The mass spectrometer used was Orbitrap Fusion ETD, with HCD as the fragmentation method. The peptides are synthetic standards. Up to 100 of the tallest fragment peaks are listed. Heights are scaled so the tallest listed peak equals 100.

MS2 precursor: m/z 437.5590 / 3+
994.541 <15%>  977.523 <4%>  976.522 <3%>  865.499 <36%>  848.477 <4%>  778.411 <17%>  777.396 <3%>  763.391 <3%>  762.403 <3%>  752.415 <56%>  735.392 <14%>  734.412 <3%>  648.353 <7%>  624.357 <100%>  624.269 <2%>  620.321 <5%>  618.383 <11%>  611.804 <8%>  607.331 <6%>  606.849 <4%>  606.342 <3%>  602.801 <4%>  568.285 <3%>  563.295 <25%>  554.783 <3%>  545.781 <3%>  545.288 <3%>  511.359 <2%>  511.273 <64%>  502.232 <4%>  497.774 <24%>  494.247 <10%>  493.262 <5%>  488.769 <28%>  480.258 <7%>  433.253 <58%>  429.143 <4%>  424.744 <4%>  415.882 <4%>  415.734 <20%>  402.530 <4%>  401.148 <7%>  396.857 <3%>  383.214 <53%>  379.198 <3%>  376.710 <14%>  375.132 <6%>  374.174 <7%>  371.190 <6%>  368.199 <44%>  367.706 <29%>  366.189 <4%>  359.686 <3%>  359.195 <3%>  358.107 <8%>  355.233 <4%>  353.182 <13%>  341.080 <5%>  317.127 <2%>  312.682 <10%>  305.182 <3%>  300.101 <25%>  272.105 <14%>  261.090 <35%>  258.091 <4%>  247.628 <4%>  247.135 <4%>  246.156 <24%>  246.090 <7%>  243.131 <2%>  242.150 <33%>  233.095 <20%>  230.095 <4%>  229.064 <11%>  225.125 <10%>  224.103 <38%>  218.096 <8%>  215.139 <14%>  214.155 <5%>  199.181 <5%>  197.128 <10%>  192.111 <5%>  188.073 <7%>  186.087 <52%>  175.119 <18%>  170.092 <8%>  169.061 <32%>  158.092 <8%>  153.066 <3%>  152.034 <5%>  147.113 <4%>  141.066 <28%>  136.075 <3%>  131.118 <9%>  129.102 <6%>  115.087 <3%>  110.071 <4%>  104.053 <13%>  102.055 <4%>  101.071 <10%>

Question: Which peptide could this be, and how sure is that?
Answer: ANMELQLQHAR
Probability correct: 0.99

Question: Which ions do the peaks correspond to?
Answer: y1 = 175.119 | y2 = 246.156 | y3 = 383.214 | y3(2+) = 192.111 | y4 = 511.273 | y5 = 624.357 | y5(2+) = 312.682 | y6 = 752.415 | y6(2+) = 376.710 | y7 = 865.499 | y7(2+) = 433.253 | y8 = 994.541 | y8(2+) = 497.774 | y9(2+) = 563.295 | y10(2+) = 620.321 | b2 = 186.087 | b3 = 317.127 | y3-NH3 = 366.189 | y4-H2O = 493.262 | y4-NH3 = 494.247 | y4-NH3(2+) = 247.628 | y5-NH3 = 607.331 | y6-NH3 = 735.392 | y6-NH3(2+) = 368.199 | y7-NH3 = 848.477 | y7-NH3(2+) = 424.744 | y8-H2O = 976.522 | y8-NH3 = 977.523 | y8-H2O(2+) = 488.769 | y9-NH3(2+) = 554.783 | y10-NH3(2+) = 611.804 | b2-NH3 = 169.061 | b3-NH3 = 300.101 | b4-NH3 = 429.143 | a2 = 158.092 | LQ-CO internal = 214.155 | EL-CO internal = 215.139 | NM-CO internal = 218.096 | EL-H2O internal = 225.125 | ME-CO internal = 233.095 | LQ internal = 242.150 | EL internal = 243.131 | NM internal = 246.090 | ME internal = 261.090 | ELQ-H2O internal = 353.182 | LQL internal = 355.233 | ELQ internal = 371.190 | MEL internal = 374.174 | NME internal = 375.132 | MELQ internal = 502.232 | imm Q = 101.071 | imm E = 102.055 | imm M = 104.053 | imm H = 110.071

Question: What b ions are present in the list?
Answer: b2 and b3.

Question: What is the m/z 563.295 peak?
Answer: The peak at m/z 563.295 comes from y9(2+), that is, the last 9 residues (MELQLQHAR), charge 2+.

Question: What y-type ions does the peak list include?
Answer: y1, y2, y3, y4, y5, y6, y7, y8, y9 and y10.